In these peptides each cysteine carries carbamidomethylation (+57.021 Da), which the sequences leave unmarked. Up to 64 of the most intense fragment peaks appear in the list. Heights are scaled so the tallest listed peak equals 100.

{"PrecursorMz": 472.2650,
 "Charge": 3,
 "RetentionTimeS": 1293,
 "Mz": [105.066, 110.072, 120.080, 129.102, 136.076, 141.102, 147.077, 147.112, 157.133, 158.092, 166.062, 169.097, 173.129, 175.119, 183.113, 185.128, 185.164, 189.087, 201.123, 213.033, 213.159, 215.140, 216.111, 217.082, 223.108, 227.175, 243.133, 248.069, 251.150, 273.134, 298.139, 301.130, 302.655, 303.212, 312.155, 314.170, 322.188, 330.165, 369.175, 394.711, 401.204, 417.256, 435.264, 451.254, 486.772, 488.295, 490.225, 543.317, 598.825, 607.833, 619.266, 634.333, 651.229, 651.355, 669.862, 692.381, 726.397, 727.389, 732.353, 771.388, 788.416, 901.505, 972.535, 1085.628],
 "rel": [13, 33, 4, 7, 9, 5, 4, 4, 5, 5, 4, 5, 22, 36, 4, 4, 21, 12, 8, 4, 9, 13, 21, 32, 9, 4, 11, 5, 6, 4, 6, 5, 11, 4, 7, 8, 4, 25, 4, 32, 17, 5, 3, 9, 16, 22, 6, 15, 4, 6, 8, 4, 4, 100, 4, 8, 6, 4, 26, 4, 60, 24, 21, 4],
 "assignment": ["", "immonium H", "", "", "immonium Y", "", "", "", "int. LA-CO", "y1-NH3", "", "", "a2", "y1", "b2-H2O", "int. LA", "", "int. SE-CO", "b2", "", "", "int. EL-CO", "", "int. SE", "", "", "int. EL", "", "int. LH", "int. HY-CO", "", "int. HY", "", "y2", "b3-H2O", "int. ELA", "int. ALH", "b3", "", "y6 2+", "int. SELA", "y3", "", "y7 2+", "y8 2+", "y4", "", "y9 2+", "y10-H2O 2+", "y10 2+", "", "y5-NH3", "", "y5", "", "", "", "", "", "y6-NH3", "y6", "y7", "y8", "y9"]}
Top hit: ISELALHYANKR (prob. 99%)
Molecular formula: C63H103N19O18; Calculated mass: 1413.7728 Da; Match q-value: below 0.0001; Protein: T-complex protein 1 subunit theta (EmuJ_000683800, A0A068YAT9); Species: Echinococcus multilocularis; Measured neutral mass: 1413.773 Da; Residues whose order the peaks leave open: I1-S2

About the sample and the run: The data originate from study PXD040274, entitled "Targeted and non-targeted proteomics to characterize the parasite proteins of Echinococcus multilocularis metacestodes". The sample comes from Echinococcus multilocularis. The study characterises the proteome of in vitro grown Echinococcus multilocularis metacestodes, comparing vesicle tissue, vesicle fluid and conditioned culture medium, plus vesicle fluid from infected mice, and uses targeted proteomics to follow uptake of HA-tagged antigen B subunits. Sample details: material: metacestode vesicle tissue; method: nanoLC C18, Q Exactive, data-dependent label-free. Cleaved with trypsin. Fragmentation by HCD.